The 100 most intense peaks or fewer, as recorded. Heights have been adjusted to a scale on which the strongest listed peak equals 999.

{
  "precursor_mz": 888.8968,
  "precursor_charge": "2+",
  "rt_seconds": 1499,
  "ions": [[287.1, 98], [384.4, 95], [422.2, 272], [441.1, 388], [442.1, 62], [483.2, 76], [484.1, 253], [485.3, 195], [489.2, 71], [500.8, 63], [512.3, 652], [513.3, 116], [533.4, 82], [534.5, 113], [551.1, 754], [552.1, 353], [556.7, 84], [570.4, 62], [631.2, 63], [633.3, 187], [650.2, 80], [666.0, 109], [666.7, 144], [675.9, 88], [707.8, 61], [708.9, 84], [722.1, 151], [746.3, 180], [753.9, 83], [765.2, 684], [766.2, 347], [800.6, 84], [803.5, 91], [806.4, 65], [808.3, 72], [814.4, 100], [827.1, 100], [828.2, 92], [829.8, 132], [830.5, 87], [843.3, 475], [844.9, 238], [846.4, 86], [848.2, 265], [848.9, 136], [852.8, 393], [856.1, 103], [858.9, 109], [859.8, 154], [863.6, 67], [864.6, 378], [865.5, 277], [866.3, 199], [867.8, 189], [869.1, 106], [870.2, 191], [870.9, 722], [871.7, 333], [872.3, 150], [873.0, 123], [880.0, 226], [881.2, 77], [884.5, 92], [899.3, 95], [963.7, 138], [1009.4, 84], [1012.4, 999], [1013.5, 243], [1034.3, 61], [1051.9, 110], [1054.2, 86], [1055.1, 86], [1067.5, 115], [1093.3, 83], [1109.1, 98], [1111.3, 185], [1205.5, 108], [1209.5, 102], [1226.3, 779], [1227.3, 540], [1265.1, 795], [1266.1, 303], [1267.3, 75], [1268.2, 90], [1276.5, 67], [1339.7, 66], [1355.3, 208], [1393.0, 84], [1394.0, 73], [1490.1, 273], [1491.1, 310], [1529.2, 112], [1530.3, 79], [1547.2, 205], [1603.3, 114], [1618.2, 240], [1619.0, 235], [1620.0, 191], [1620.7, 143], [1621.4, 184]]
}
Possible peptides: {"[TMT6plex]-GPGAPC[Carbamidomethyl]QDVDEC[Carbamidomethyl]SR": "near certain"}
Formula: C67[13C]4H114N21[15N]O27S2
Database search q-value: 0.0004
Protein's organism: Mus musculus
Order not shown by the fragments: P2-G3, P5-D8, C12-R14
Peak labels: 287.1 b1; 422.2 y3; 441.1 b3; 442.1 b3 isotope; 484.1 a4; 512.3 b4; 513.3 b4 isotope; 551.1 y4; 552.1 y4 isotope; 633.3 y10 2+; 666.0 y5; 765.2 y6; 766.2 y6 isotope; 1012.4 b8; 1013.5 b8 isotope; 1093.3 b9-H2O; 1111.3 b9; 1226.3 b10; 1227.3 b10 isotope; 1265.1 y10; 1266.1 y10 isotope

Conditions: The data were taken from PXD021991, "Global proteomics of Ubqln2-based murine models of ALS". Species listed for the study: Homo sapiens and Mus musculus. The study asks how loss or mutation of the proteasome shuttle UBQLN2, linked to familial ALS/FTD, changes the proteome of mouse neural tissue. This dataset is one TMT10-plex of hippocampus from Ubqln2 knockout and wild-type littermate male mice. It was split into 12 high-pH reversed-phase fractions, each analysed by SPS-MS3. Sample conditions: material: hippocampus; tmt channels: Ubqln2 knockout and wild type littermates mixed; method: TMT10-plex SPS-MS3, Orbitrap Fusion; fraction: 5. The sample was digested using trypsin. Peptides were fragmented with CID. The fragment scans are low resolution (about ±0.5 m/z).